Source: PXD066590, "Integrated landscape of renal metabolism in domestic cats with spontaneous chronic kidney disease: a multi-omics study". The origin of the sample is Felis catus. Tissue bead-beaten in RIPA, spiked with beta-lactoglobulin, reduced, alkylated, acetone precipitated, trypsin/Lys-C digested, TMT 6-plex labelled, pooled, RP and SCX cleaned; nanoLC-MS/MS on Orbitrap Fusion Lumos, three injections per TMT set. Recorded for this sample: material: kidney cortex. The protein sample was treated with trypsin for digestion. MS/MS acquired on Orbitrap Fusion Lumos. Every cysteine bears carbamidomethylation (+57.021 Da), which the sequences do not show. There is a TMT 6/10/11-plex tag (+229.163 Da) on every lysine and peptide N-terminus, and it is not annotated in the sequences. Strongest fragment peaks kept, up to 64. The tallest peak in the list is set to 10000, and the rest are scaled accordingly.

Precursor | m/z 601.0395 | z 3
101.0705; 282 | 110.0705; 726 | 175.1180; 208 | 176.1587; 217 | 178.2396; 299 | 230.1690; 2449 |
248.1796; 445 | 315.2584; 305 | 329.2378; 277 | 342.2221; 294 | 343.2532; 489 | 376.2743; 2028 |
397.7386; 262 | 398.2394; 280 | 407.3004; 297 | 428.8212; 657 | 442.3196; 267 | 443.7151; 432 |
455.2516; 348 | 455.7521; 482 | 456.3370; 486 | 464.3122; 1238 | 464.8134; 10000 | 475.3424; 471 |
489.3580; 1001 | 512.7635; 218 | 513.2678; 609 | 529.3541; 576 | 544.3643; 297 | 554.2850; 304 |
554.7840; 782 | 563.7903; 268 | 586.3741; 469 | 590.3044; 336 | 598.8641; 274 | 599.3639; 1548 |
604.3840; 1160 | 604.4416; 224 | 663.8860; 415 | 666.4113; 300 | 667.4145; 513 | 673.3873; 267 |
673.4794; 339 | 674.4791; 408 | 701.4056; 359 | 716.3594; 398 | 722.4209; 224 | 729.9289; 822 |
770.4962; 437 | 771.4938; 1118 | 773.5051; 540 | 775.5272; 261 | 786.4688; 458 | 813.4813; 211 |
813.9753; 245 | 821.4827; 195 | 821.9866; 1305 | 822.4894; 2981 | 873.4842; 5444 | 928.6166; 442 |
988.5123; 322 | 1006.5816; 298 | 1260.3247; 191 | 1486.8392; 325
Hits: {"LLKDPGN(deam)EVK": "95%"}
Mods: deamidation on N7 | Elemental formula: C73[13C]12H144N15[15N]3O23 | Share of listed intensity explained: 55% | Protein match: Enoyl-CoA delta isomerase 2 (ECI2, A0ABI8A2R4) | Neutral mass: 1800.097 Da | Order not fixed by the main ion series: P5-N7
What each peak is:
ion	m/z
b4++	464.81
y6	873.48
cleaved tag	230.17
y1	376.27
b7++	599.36
y3	604.38
y9++	729.93
b1	343.25
b2	456.34
y2	475.34
y3-H2O	586.37
b4	928.62
b8++	663.89
y4-H2O	701.41
y7	988.51
a1	315.26
b3++	407.30
y8++	673.39